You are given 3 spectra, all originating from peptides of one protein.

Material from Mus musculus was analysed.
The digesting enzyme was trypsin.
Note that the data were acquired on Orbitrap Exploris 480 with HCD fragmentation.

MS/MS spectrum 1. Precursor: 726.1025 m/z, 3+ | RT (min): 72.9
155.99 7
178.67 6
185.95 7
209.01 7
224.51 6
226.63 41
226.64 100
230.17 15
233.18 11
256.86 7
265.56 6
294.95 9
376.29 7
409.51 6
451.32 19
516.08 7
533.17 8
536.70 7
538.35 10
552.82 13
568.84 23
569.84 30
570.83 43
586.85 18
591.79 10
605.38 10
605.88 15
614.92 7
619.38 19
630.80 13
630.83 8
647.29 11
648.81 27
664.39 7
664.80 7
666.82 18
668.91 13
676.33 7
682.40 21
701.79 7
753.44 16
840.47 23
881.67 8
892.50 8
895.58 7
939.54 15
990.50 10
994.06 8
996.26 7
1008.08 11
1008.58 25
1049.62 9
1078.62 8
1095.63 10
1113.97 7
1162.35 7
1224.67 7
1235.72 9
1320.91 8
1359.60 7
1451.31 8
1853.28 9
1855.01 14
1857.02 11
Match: [TMTpro]-K[TMTpro]GTWGVVSAGSSK[TMTpro], 90%
Peaks accounted for:
155.99 7 n/a
178.67 6 n/a
185.95 7 n/a
209.01 7 n/a
224.51 6 n/a
226.63 41 n/a
226.64 100 n/a
230.17 15 n/a
233.18 11 n/a
256.86 7 n/a
265.56 6 n/a
294.95 9 n/a
376.29 7 n/a
409.51 6 n/a
451.32 19 y1
516.08 7 n/a
533.17 8 n/a
536.70 7 n/a
538.35 10 y2
552.82 13 n/a
568.84 23 n/a
569.84 30 b5(2+)
570.83 43 n/a
586.85 18 n/a
591.79 10 n/a
605.38 10 n/a
605.88 15 n/a
614.92 7 n/a
619.38 19 b6(2+)
630.80 13 n/a
630.83 8 n/a
647.29 11 n/a
648.81 27 n/a
664.39 7 y4-18
664.80 7 n/a
666.82 18 n/a
668.91 13 b7(2+)
676.33 7 n/a
682.40 21 y4
701.79 7 n/a
753.44 16 y5
840.47 23 y6
881.67 8 n/a
892.50 8 n/a
895.58 7 b3
939.54 15 y7
990.50 10 n/a
994.06 8 n/a
996.26 7 n/a
1008.08 11 n/a
1008.58 25 n/a
1049.62 9 n/a
1078.62 8 n/a
1095.63 10 y9
1113.97 7 n/a
1162.35 7 n/a
1224.67 7 n/a
1235.72 9 n/a
1320.91 8 n/a
1359.60 7 n/a
1451.31 8 n/a
1853.28 9 n/a
1855.01 14 n/a
1857.02 11 n/a

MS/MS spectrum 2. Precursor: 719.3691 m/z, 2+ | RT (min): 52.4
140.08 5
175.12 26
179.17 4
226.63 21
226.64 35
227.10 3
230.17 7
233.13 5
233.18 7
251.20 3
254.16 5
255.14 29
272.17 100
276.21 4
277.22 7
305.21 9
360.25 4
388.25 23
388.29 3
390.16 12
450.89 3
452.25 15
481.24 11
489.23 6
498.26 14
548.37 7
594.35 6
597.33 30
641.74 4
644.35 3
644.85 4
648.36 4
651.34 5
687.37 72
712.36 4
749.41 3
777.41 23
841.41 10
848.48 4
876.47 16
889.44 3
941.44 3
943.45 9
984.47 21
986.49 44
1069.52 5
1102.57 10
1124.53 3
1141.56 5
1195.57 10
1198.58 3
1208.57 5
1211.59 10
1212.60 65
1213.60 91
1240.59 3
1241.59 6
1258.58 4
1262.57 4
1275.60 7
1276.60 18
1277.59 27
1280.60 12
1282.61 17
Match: [TMTpro]-M[Oxidation]PYEVPEPR, 99%
Peaks accounted for:
140.08 5 n/a
175.12 26 y1
179.17 4 n/a
226.63 21 n/a
226.64 35 n/a
227.10 3 n/a
230.17 7 n/a
233.13 5 n/a
233.18 7 n/a
251.20 3 n/a
254.16 5 y2-18
255.14 29 y2-17
272.17 100 y2
276.21 4 n/a
277.22 7 n/a
305.21 9 cleaved tag
360.25 4 n/a
388.25 23 n/a
388.29 3 n/a
390.16 12 PYE internal
450.89 3 n/a
452.25 15 b1
481.24 11 y4-17
489.23 6 PYEV internal
498.26 14 y4
548.37 7 n/a
594.35 6 n/a
597.33 30 y5
641.74 4 n/a
644.35 3 n/a
644.85 4 n/a
648.36 4 b3-64
651.34 5 n/a
687.37 72 parent-64(2+)
712.36 4 b3
749.41 3 n/a
777.41 23 b4-64
841.41 10 b4
848.48 4 n/a
876.47 16 b5-64
889.44 3 y7
941.44 3 n/a
943.45 9 n/a
984.47 21 n/a
986.49 44 y8
1069.52 5 n/a
1102.57 10 b7-64
1124.53 3 n/a
1141.56 5 n/a
1195.57 10 n/a
1198.58 3 n/a
1208.57 5 n/a
1211.59 10 n/a
1212.60 65 n/a
1213.60 91 n/a
1240.59 3 n/a
1241.59 6 n/a
1258.58 4 n/a
1262.57 4 n/a
1275.60 7 n/a
1276.60 18 n/a
1277.59 27 n/a
1280.60 12 n/a
1282.61 17 n/a

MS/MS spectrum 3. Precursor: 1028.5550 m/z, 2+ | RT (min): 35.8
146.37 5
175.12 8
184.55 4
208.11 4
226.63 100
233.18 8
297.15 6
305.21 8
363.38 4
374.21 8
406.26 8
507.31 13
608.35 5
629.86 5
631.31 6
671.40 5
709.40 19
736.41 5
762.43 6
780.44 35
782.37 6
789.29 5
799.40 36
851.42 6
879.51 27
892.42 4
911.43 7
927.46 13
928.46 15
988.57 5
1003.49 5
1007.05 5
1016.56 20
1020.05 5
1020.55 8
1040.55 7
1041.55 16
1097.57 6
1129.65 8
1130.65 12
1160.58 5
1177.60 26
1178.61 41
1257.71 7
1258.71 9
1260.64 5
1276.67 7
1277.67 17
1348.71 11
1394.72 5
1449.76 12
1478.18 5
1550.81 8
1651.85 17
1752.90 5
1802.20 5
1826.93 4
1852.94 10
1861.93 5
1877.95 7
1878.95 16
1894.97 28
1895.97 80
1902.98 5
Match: [TMTpro]-TTTTAVHIQPAQEQAR, 99%
Peaks accounted for:
146.37 5 n/a
175.12 8 y1
184.55 4 n/a
208.11 4 n/a
226.63 100 n/a
233.18 8 n/a
297.15 6 QPA internal
305.21 8 cleaved tag
363.38 4 n/a
374.21 8 y3
406.26 8 b1
507.31 13 b2
608.35 5 b3
629.86 5 n/a
631.31 6 y5
671.40 5 n/a
709.40 19 b4
736.41 5 n/a
762.43 6 b5-18
780.44 35 b5
782.37 6 y7-17
789.29 5 n/a
799.40 36 y7
851.42 6 n/a
879.51 27 b6
892.42 4 n/a
911.43 7 n/a
927.46 13 y8
928.46 15 y8 13C
988.57 5 a7
1003.49 5 n/a
1007.05 5 n/a
1016.56 20 b7
1020.05 5 n/a
1020.55 8 n/a
1040.55 7 y9
1041.55 16 n/a
1097.57 6 n/a
1129.65 8 b8
1130.65 12 n/a
1160.58 5 y10-17
1177.60 26 y10
1178.61 41 n/a
1257.71 7 b9
1258.71 9 b9 13C
1260.64 5 n/a
1276.67 7 y11
1277.67 17 n/a
1348.71 11 n/a
1394.72 5 n/a
1449.76 12 n/a
1478.18 5 n/a
1550.81 8 n/a
1651.85 17 n/a
1752.90 5 n/a
1802.20 5 n/a
1826.93 4 n/a
1852.94 10 n/a
1861.93 5 n/a
1877.95 7 n/a
1878.95 16 n/a
1894.97 28 n/a
1895.97 80 n/a
1902.98 5 n/a

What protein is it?
Titin (Ttn, A2ASS6).